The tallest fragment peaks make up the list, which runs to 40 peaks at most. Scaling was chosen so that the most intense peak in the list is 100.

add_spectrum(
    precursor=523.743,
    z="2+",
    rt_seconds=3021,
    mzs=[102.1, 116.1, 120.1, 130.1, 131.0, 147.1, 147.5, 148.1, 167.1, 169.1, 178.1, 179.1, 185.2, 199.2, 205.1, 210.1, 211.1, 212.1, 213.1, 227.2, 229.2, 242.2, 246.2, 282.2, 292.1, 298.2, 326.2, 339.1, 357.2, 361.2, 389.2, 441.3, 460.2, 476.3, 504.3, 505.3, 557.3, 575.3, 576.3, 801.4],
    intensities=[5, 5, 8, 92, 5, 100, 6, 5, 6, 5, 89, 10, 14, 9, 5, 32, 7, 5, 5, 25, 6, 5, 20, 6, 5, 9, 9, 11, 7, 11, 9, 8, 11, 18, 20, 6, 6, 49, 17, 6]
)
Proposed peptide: DPSGFAPEVQ (prob. 99%)
Elemental formula: C46H67N11O17
Monoisotopic mass: 1045.4716 Da
Backbone bonds with an ion: 5 of 9
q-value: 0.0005
Termini: one end was not made by the enzyme
Order not fixed by the main ion series: D1-P2, S3-F5, P7-E8
Peak assignments: imm(F) 120.1, y1-NH3 130.1, y1 147.1, a2 185.2, b2 213.1, y2-NH3 229.2, y2 246.2, b3-H2O 282.2, b4-H2O 339.1, a5 476.3, b5 504.3, b5 isotope 505.3, b6-H2O 557.3, b6 575.3, b6 isotope 576.3, b8 801.4

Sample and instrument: Proteins were proteolysed with trypsin. The spectra were recorded with HCD fragmentation. MS2 resolution: low (0.5 m/z tolerance).